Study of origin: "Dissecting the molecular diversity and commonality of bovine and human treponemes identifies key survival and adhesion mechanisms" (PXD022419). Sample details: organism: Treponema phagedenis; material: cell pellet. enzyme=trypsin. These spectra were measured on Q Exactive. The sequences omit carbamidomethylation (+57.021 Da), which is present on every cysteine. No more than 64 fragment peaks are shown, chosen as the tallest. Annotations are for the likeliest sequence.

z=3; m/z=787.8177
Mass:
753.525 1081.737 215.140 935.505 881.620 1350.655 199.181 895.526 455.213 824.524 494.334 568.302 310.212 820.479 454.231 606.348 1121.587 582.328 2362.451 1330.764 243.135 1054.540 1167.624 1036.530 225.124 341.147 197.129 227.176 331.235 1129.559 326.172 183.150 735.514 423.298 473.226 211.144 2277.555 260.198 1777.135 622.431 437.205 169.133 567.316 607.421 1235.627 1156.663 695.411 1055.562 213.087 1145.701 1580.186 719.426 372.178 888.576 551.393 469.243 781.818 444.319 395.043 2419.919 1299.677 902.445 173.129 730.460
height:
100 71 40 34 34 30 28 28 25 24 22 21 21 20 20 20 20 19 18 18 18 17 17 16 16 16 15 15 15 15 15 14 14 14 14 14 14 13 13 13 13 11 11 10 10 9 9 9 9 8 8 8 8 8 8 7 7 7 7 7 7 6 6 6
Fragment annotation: 260.198 = y2 +LK; 331.235 = y3 +A; 444.319 = y4 +I; 753.525 = y7 +PIV; 881.620 = y8 +K; 1081.737 = y10 +SI; 824.524 = y15²⁺; 888.576 = y16²⁺ +K; 243.135 = b2 +EL; 372.178 = b3 +E; 473.226 = b4 +T; 1054.540 = b9; 1167.624 = b10 +L; 225.124 = b2-H2O; 455.213 = b4-H2O; 568.302 = b5-H2O; 1036.530 = b9-H2O; 215.140 = a2; 781.818 = precursor-H2O³⁺; 183.150 = int PI-CO; 199.181 = int LI-CO; 211.144 = int PI; 227.176 = int LI; 310.212 = int PIV; 341.147 = int PQD; 423.298 = int PIVI; 454.231 = int PQDL; 469.243 = int KPQD; 494.334 = int PIVIA; 567.316 = int PQDLI; 607.421 = int PIVIAL
Possible sequences:
  ELETIKPQDLISIKPIVIALK | 99%
Elemental formula: C110H193N25O31 | Mass error: +0.8 ppm | Bonds covered: 13 of 20 | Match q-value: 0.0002 | Residues whose order the peaks leave open: E1-L2, P7-D9, S12-I13, P15-V17, L20-K21